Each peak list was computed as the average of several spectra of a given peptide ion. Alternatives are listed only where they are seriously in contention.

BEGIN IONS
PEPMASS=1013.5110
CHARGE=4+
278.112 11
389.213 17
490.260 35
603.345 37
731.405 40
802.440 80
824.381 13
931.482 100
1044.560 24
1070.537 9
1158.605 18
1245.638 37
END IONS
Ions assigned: y(3) = 389.213, y(4) = 490.260, y(5) = 603.345, y(6) = 731.405, y(7) = 802.440, y(8) = 931.482, b(9) = 1044.560, b(10) = 1158.605, y(11) = 1245.638
Possible sequences: {"LEKSLEDTKNRYC[Carbamidomethyl]GQLQMIQEQISNLEAQITDVR": "90%"}
Modified residues: carbamidomethylation on C13
Monoisotopic mass: 4050.0150 Da
Protein: Keratin, type I cytoskeletal 9 (KRT9, P35527)
Residues: 394-427
Protein's organism: Homo sapiens

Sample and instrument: Sample origin: Homo sapiens. Fragmentation mode: HCD.